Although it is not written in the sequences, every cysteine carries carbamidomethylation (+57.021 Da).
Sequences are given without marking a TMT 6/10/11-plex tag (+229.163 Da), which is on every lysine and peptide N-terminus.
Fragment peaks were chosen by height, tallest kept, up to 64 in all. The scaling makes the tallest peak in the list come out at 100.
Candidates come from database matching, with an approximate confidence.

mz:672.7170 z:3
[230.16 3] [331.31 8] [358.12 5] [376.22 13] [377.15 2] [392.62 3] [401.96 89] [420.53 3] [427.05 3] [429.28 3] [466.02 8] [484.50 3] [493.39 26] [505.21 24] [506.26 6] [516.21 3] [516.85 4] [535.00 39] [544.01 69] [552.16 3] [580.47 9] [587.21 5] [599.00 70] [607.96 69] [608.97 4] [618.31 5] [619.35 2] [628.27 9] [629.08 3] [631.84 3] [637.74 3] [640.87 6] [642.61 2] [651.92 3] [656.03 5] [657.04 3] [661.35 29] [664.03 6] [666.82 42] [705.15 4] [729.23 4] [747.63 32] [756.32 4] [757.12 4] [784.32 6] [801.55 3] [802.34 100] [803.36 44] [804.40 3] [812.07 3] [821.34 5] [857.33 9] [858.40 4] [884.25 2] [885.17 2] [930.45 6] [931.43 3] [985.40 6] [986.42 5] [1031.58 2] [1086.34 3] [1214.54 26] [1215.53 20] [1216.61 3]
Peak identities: 376.22 y_1, 505.21 y_2, 618.31 y_3, 802.34 y_5, 401.96 y_5(2+), 930.45 y_6, 466.02 y_6(2+), 1031.58 y_7, 516.21 y_7(2+), 580.47 y_8(2+), 628.27 b_4, 857.33 b_6, 985.40 b_7, 493.39 b_7(2+), 544.01 b_8(2+), 1214.54 b_9, 607.96 b_9(2+), 756.32 b_12(2+), 358.12 y_1-18, 535.00 b_8-18(2+), 599.00 b_9-18(2+), 747.63 b_12-18(2+), 666.82 precursor-18(3+), 377.15 y_1+i, 506.26 y_2+i, 619.35 y_3+i, 629.08 b_4+i, 803.36 y_5+i, 858.40 b_6+i, 931.43 y_6+i, 1215.53 b_9+i
Ranked matches:
  TPSLTQQTQPSLEK | 0.99
Chemical formula: C82[13C]8H152N20[15N]2O29
Theoretical neutral mass: 2015.1305 Da
Mass error: -0.6 ppm
Explained intensity: 83%
Bonds covered: 8 of 13
Protein match: Serine/threonine-protein kinase WNK2 (Wnk2, Q3UH66)
Species: Mus musculus
Stretches of unproven order: T1-L4, T5-Q6, P10-S11

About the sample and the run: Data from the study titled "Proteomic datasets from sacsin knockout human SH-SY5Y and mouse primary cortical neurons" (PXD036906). The sample was prepared from Mus musculus. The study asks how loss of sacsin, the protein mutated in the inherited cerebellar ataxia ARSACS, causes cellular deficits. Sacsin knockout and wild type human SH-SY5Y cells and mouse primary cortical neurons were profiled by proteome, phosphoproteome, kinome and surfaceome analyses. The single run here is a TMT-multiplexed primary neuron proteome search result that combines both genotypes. Cleavage enzyme: trypsin. Fragmentation = CID. Fragment m/z values are accurate only to about 0.5.